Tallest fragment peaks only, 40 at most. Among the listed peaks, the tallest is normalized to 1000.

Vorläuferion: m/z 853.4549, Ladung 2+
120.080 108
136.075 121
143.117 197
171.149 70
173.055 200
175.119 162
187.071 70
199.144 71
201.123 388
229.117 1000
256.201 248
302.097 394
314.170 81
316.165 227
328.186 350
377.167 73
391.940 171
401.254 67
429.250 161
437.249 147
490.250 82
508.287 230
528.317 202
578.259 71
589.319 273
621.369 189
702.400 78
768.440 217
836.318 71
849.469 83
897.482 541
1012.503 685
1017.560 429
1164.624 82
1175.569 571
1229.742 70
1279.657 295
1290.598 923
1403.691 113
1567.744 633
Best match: VEVVDFPAFIVIDDK
Confidence in the match: high
PTMs: none; Chemical formula: C81H124N16O24; Intensity explained: 39%; Backbone bonds with an ion: 10 of 14; Measured neutral mass: 1704.895 Da; Order not fixed by the main ion series: V1-E2, P7-A8, D13-K15
Peaks accounted for:
229.117 → b2
1017.560 → y9
201.123 → a2
328.186 → b3
1279.657 → y11
589.319 → y5
316.165 → int(FPA)
528.317 → int(PAFIV)
429.250 → int(PAFI)
120.080 → imm F
849.469 → y7
1164.624 → y10
490.250 → y4
314.170 → int(VVD)
702.400 → y6
377.167 → y3
Apparently also in the isolation window: DGELDYDEFLAYVR, 2+, precursor 852.89. Ions: b2 173.055, y1 175.119, b3 302.097, y3 437.249, y4 508.287, y5 621.369, y6 768.440, y7 897.482, y8 1012.503, y9 1175.569, y10 1290.598

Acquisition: Source organism: Schistosoma mansoni. Sample details: material: esophageal fragment of adult worm; time: adult, 45 days after mouse infection. The protease here was trypsin. Acquisition instrument: Q Exactive HF.